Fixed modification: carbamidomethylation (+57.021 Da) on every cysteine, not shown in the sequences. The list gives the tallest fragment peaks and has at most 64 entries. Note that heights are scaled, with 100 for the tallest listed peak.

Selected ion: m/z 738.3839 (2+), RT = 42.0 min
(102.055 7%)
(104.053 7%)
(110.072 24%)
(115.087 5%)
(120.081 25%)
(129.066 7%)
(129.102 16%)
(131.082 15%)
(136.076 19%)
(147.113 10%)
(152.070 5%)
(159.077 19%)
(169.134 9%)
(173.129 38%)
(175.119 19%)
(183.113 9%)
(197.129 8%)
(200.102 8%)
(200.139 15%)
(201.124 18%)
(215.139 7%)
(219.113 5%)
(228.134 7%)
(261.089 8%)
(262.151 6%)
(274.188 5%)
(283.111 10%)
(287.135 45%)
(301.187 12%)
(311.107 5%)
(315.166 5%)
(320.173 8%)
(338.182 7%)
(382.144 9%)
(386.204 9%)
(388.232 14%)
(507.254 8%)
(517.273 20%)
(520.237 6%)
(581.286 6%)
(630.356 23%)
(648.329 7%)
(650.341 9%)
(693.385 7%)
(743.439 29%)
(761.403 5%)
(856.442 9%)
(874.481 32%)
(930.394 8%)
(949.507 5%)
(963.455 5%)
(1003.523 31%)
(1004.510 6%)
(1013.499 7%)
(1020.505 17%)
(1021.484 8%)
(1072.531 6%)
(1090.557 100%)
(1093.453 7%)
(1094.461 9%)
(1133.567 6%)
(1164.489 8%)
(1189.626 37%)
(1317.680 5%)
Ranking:
1. SAQVSEMILENVR | 99%
PTMs: none
Formula: C61H106N18O22S
Error: +5.6 ppm
Explained intensity: 54%
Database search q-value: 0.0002
Protein's organism: Anaerostipes caccae
Precursor neutral mass: 1474.753 Da
Marked peaks: [(102.055, "Imm-E"), (104.053, "Imm-M"), (131.082, "a(2)"), (159.077, "b(2)"), (175.119, "y(1)"), (200.102, "int AQ"), (200.139, "int QV-CO"), (228.134, "int QV"), (261.089, "int EM"), (274.188, "y(2)"), (287.135, "b(3)"), (315.166, "int QVS"), (386.204, "b(4)"), (388.232, "y(3)"), (517.273, "y(4)"), (630.356, "y(5)"), (650.341, "y(11)-H2O²⁺"), (743.439, "y(6)"), (874.481, "y(7)"), (1003.523, "y(8)"), (1090.557, "y(9)"), (1189.626, "y(10)"), (1317.680, "y(11)")]

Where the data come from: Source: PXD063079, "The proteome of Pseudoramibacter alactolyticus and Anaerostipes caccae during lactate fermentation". The study's record names Anaerostipes caccae and Pseudoramibacter alactolyticus. The sample: material: cells; time: mid-exponential phase. Peptides were produced with trypsin as the protease. The measurements used Q Exactive as the mass spectrometer and HCD for fragmentation.